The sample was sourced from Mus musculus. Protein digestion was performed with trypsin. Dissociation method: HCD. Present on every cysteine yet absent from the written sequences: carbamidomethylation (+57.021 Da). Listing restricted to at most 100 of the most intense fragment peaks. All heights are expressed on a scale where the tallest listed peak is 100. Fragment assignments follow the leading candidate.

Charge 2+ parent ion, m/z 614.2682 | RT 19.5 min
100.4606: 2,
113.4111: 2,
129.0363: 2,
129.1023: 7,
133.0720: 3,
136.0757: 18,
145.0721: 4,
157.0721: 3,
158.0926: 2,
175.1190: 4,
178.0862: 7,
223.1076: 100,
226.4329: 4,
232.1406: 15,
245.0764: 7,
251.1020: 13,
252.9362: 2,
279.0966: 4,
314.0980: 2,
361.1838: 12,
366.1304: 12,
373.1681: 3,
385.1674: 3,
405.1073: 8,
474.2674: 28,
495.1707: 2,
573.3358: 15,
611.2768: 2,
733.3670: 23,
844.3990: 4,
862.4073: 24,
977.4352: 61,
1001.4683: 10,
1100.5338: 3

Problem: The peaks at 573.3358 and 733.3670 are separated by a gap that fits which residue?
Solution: The gap equals 160.0312 and corresponds to cysteine (C) with carbamidomethylation, which has a residue mass of 160.0306.

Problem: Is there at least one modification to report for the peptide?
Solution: Modifications to report: none.

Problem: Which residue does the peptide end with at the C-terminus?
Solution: R, arginine.

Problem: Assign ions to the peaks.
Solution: 175.1190 = y1+ +R, 232.1406 = y2+ +G, 361.1838 = y3+ +E, 474.2674 = y4+ +L, 573.3358 = y5+ +V, 733.3670 = y6+ +C, 862.4073 = y7+ +E, 977.4352 = y8+ +D, 251.1020 = b2+ +SY, 366.1304 = b3+ +D, 495.1707 = b4+ +E, 158.0926 = y1-NH3+, 844.3990 = y7-H2O+, 223.1076 = a2+, 245.0764 = int DE, 279.0966 = int YD, 405.1073 = int DEC, 136.0757 = imm Y

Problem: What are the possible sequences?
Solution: SYDECVLEGR
Reliability: 99%

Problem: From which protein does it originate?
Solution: Cation-independent mannose-6-phosphate receptor (Igf2r, Q07113), residues 1906 to 1915.

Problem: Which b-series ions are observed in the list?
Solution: b2, b3 and b4.